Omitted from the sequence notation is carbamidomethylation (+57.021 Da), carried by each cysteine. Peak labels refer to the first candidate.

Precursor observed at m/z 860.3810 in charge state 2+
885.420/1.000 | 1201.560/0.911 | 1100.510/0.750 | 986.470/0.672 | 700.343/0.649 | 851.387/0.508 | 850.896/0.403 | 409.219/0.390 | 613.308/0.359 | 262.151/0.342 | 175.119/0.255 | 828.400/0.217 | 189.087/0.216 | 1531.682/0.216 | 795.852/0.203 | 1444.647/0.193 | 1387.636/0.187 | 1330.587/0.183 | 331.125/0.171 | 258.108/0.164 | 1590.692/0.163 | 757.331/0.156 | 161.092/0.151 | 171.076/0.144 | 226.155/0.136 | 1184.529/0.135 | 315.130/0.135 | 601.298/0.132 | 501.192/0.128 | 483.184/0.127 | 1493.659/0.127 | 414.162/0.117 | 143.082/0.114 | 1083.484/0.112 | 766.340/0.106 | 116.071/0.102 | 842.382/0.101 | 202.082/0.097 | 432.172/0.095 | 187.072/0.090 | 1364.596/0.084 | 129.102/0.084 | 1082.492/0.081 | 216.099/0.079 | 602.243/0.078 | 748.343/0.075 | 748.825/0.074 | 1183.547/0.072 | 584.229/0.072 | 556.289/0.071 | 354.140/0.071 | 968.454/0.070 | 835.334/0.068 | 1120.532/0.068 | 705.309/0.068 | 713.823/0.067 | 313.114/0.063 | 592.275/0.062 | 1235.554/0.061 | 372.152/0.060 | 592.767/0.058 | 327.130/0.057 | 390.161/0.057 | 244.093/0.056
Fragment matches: {"175.119": "y1", "262.151": "y2", "409.219": "y3", "556.289": "y4", "613.308": "y5", "700.343": "y6", "828.400": "y7", "885.420": "y8", "986.470": "y9", "1100.510": "y10", "1201.560": "y11", "1444.647": "y14", "1531.682": "y15", "766.340": "y15^2", "189.087": "b2", "390.161": "b5", "968.454": "y9-18", "1082.492": "y10-18", "1083.484": "y10-17", "1183.547": "y11-18", "1184.529": "y11-17", "592.275": "y11-18^2", "592.767": "y11-17^2", "713.823": "y14-18^2", "757.331": "y15-18^2", "171.076": "b2-18", "258.108": "b3-18", "315.130": "b4-18", "372.152": "b5-18", "501.192": "b6-18", "602.243": "b7-18", "161.092": "a2", "187.072": "internal GE", "202.082": "internal SGG", "216.099": "internal TN", "244.093": "internal GGE", "331.125": "internal SGGE"}
Likeliest peptide: STSGGETNTGQSGFFSR
Chance of being right: 99%
Also possible: none found
Calculated monoisotopic mass: 1718.7496 Da | Intensity explained: 71% | Protein: Low-temperature-induced 65 kDa protein (AXG93_1921s1000, A0A176WLX3) | Location: 288-304 | Taxon: Marchantia polymorpha | Order taken from the database: S1-T2

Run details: Sample origin: Marchantia polymorpha. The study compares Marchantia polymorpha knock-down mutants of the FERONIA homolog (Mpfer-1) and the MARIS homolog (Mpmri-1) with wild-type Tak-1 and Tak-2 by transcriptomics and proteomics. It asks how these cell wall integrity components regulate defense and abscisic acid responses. Recorded for this sample: run type: fraction series; material: thallus with rhizoids; pooled conditions: Tak-1, Tak-2, Mpfer-1, Mpmri-1; extract: strong cation exchange fractionation; fraction: SCX fraction 5. The protease here was trypsin. Instrument: Q Exactive Plus, HCD.